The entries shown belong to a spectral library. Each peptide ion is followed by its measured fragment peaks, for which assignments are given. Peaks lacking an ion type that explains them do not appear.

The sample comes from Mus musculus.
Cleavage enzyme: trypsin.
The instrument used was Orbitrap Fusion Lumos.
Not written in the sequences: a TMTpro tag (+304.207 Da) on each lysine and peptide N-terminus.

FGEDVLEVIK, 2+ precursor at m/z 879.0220
120.081  36 <imm(F)>; 305.214  57 <whole tag>; 424.287  9 <a1>; 451.320  100 <y1>;
452.283  21 <b1>; 564.404  20 <y2>; 663.474  10 <y3>; 753.373  30 <b4>;
792.516  9 <y4>; 852.443  14 <b5>; 965.520  14 <b6>; 1094.574  21 <b7>;
1193.634  8 <b8>
Assignment confidence: high

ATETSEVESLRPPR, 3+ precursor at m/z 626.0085
112.086  12 <imm(R-17)>; 175.118  46 <y1>; 199.071  10 <internal SE-18>; 217.081  10 <internal SE>;
305.213  24 <whole tag>; 351.212  9 <y3-18>; 369.224  100 <y3>; 376.251  19 <b1>;
508.298  19 <y4-17>; 585.317  9 <y10(2+)>; 606.340  37 <b3>; 621.383  12 <y5-17>;
707.387  23 <b4>; 708.412  43 <y6-17>; 725.441  73 <y6>; 776.407  19 <b5-18>;
794.427  17 <b5>; 837.457  60 <y7-17>; 854.480  12 <y7>; 895.466  10 <a6>;
905.457  8 <b6-18>; 923.463  56 <b6>; 936.525  21 <y8-17>; 953.553  58 <y8>;
1022.541  9 <b7>; 1065.567  13 <y9-17>; 1152.595  29 <y10-17>; 1169.628  10 <y10>;
1253.648  24 <y11-17>; 1270.672  48 <y11>; 1382.687  11 <y12-17>; 1483.740  10 <y13-17>;
1500.767  27 <y13>; 1507.787  19 <b11>
Assignment confidence: high

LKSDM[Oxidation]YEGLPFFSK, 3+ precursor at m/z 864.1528
120.081  17 <imm(F)>; 217.133  30 <internal PF-28>; 245.128  23 <internal PF>; 305.215  41 <whole tag>;
418.298  31 <b1>; 451.321  49 <y1>; 465.277  12 <y5(2+)>; 526.833  40 <b4(2+)>;
538.353  51 <y2>; 685.419  49 <y3>; 746.401  20 <b7(2+)>; 831.455  19 <b9(2+)>;
832.491  18 <y4>; 929.542  100 <y5>; 1052.653  17 <b4>; 1099.648  12 <y7>;
1474.798  14 <y10-64>; 1484.826  51 <b8-64>; 1548.828  27 <b8>; 1597.910  21 <b9-64>
Assignment confidence: high

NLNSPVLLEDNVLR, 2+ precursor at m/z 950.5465
175.119  29 <y1>; 288.202  7 <y2>; 305.213  9 <whole tag>; 310.212  8 <internal PVL>;
391.263  7 <a1>; 419.257  50 <b1>; 501.314  100 <y4>; 504.345  14 <a2>;
532.341  23 <b2>; 616.339  23 <y5>; 646.384  36 <b3>; 733.416  32 <b4>;
745.380  11 <y6>; 929.535  27 <b6>; 1042.616  18 <b7>; 1167.671  45 <y10>;
1254.701  33 <y11>; 1368.741  19 <y12>; 1399.776  11 <b10>; 1481.830  18 <y13>
Assignment confidence: high

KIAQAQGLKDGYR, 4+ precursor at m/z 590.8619
136.076  7 <imm(Y)>; 158.092  4 <y1-17>; 175.119  20 <y1>; 305.214  15 <whole tag>;
395.204  100 <y3>; 510.231  7 <y4>; 617.740  4 <b9(3+)>; 718.443  4 <internal GLKD>;
737.517  15 <b1>; 850.601  12 <b2>; 921.638  15 <b3>; 1049.699  12 <b4>;
1112.639  5 <y7>; 1120.735  11 <b5>; 1180.715  63 <precursor(2+)>; 1248.796  6 <b6>;
1510.831  7 <y11>; 1623.919  8 <y12>; 1966.230  16 <b10>
Assignment confidence: high